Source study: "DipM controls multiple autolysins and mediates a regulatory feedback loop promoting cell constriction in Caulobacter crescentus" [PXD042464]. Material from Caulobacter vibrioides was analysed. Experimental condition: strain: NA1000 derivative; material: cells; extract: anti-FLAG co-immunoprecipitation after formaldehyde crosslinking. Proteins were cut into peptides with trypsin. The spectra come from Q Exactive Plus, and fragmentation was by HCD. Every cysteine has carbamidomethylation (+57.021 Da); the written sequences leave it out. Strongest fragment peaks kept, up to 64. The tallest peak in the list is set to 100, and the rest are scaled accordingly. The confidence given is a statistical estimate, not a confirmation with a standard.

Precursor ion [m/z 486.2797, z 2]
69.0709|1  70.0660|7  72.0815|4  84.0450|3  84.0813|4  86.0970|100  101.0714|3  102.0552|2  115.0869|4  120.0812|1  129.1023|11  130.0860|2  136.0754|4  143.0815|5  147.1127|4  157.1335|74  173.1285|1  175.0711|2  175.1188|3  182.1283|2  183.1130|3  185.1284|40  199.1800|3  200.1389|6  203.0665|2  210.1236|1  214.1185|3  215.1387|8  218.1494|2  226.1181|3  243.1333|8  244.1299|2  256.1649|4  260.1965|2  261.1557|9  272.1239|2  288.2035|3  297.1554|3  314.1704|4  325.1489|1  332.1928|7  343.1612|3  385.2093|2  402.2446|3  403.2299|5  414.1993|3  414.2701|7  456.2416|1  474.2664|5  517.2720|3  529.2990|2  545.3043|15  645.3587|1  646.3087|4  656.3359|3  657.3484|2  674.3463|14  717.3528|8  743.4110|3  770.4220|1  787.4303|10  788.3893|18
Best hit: AIIEAAAANK
Certainty: 99%
Modified residues: none; Calculated mass: 970.5447 Da; Precursor error: +0.1 ppm; Matched intensity: 75%; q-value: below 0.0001; Residues the ladder does not order: A1-I2
Peak labels:
- 147.11: y1
- 261.16: y2
- 332.19: y3
- 403.23: y4
- 474.27: y5
- 545.30: y6
- 674.35: y7
- 787.43: y8
- 185.13: b2
- 129.10: y1-H2O
- 130.09: y1-NH3
- 244.13: y2-NH3
- 656.34: y7-H2O
- 385.21: y8-H2O 2+
- 157.13: a2
- 115.09: internal AA-CO
- 143.08: internal AA
- 214.12: internal AAA
- 215.14: internal IE-CO
- 243.13: internal IE
- 272.12: internal EAA
- 314.17: internal IEA
- 343.16: internal EAAA
- 84.05: imm. E-H2O
- 84.08: imm. K-NH3
- 86.10: imm. L/I
- 102.06: imm. E